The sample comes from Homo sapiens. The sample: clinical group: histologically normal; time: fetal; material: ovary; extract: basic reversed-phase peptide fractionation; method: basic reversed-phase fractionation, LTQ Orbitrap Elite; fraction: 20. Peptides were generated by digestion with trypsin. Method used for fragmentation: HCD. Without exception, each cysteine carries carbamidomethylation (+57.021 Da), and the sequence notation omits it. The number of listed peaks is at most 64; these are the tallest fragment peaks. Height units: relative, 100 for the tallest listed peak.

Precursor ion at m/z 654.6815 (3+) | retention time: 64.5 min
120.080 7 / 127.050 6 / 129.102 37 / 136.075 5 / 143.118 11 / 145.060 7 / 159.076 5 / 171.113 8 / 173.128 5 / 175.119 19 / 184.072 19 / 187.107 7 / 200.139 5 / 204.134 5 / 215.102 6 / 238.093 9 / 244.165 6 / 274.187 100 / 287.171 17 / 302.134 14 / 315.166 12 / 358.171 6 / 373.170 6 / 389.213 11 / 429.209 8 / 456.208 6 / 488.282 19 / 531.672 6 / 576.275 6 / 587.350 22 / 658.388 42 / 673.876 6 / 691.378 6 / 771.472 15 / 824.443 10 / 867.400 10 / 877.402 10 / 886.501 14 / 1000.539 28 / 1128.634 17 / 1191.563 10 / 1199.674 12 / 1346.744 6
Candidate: (+43.01)-TGISDVFAKNDLAVVDVR (prob. 99%)
Modified residues: carbamylation on the N-terminus | Chemical formula: C85H140N24O29 | Monoisotopic mass: 1961.0218 Da | Precursor error: +0.4 ppm | Backbone bonds with an ion: 14 of 17 | Protein: Nucleolin (NCL, P19338) | Location: 325-342 | Neutral mass: 1961.023 Da | Order taken from the database: G2-I3, S4-V6
What each peak is: 274.19 (y2), 658.39 (y6), 1000.54 (y9), 587.35 (y5), 175.12 (y1), 184.07 (b2-H2O), 488.28 (y4), 1128.63 (y10), 287.17 (a3), 771.47 (y7), 302.13 (int. SDV), 886.50 (y8), 315.17 (b3), 1199.67 (y11), 143.12 (int. GI-CO), 389.21 (y3), 824.44 (y15^2+), 1191.56 (b11), 429.21 (int. AKND), 171.11 (int. GI), 145.06 (b1), 120.08 (Imm-F), 187.11 (int. DV-CO), 673.88 (y12^2+), 373.17 (int. GISD), 358.17 (int. KND), 215.10 (int. DV), 1346.74 (y12), 200.14 (int. AK)